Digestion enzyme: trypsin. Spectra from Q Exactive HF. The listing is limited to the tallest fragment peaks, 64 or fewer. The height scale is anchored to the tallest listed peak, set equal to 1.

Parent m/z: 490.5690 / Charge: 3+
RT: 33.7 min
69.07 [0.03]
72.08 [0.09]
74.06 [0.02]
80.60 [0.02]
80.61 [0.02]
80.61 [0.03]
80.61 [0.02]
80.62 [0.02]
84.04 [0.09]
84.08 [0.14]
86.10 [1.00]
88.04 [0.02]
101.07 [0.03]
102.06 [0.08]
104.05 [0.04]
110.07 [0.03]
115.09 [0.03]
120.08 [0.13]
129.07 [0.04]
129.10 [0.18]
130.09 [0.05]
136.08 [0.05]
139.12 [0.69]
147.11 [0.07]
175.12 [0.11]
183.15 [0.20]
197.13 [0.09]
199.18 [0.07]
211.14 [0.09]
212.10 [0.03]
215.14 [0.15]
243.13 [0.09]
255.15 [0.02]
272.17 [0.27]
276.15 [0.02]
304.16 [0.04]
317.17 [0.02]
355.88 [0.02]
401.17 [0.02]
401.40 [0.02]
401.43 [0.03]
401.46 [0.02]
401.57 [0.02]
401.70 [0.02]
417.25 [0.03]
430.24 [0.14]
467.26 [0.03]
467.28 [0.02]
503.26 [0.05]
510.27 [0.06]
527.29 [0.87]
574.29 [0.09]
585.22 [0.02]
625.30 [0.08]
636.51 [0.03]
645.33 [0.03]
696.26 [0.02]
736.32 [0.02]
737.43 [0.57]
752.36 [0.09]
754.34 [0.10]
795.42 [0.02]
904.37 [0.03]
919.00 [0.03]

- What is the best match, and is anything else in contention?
  (pyro)-QRIEDEAAAEQAR (0.99)

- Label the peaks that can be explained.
  immonium L/I	86.10
y1	175.12
b6	754.34
y5	574.29
a1	84.04
immonium E	102.06
b5	625.30
b4	510.27
y4	503.26
y6	645.33
immonium Q	101.07
immonium D	88.04
b6-H2O	736.32

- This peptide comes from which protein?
  Major vault protein (A0A5K4F4G0), residues 690 to 702 (other genes whose proteins hold it: 1).

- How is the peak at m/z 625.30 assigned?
  The m/z 625.30 peak is b5, meaning the first 5 residues (QRIED), charge 1+.

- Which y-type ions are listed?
  y1, y4, y5 and y6.

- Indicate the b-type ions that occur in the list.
  b4, b5 and b6.